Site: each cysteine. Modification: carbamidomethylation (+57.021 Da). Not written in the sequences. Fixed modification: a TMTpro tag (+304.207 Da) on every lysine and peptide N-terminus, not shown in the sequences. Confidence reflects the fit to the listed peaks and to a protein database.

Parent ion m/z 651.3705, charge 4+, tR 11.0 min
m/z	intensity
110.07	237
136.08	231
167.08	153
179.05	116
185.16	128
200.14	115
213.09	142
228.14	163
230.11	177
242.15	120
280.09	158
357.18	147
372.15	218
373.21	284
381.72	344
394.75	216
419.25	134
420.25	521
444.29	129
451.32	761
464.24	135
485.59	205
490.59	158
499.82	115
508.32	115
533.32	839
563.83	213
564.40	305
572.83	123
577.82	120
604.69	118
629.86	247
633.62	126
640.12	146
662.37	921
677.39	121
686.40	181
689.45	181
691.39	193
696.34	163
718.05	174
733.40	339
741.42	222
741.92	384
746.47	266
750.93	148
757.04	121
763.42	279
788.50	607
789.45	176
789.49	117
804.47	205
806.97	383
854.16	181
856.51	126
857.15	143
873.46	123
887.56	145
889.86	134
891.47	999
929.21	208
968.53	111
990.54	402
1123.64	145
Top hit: DLETQVIQLNEQVHSLK (confidence 99%)
Modifications: only the fixed ones | Molecular formula: C102[13C]14H194N26[15N]4O36 | Calculated monoisotopic mass: 2601.4623 Da | Mass error: -3.6 ppm | Explained intensity: 61% | Protein: Microtubule-associated protein RP/EB family member 2 (MAPRE2, Q15555) | Position in protein: 239-255 | Precursor neutral mass: 2601.453 Da | Residues the ladder does not order: I7-Q8, H14-S15
Annotated peaks: [(891.47, "b5"), (662.37, "b3"), (533.32, "b2"), (451.32, "y1"), (788.50, "y4"), (420.25, "b1"), (990.54, "b6"), (741.92, "y10-17^2"), (806.97, "y11^2"), (564.40, "y2"), (763.42, "b4"), (629.86, "y8^2"), (110.07, "Imm-H"), (741.42, "y10-18^2"), (372.15, "int(NEQ)"), (394.75, "y4^2"), (563.83, "y7-18^2"), (686.40, "y9^2"), (230.11, "int(TQ)"), (228.14, "int(QV)"), (887.56, "y5"), (444.29, "y5^2"), (856.51, "y12^2"), (572.83, "y7^2"), (873.46, "b5-18"), (677.39, "y9-18^2"), (242.15, "int(IQ)"), (200.14, "int(QV-28)"), (508.32, "y6^2")]

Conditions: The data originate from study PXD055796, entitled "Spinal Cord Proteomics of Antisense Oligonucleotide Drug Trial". The sample was prepared from Homo sapiens. Experimental condition: run type: fraction series; material: spinal cord tissue; extract: high-pH reversed-phase peptide fraction; fraction: 87. The protein sample was treated with trypsin for digestion. The instrument was Orbitrap Astral, and the fragmentation method was HCD.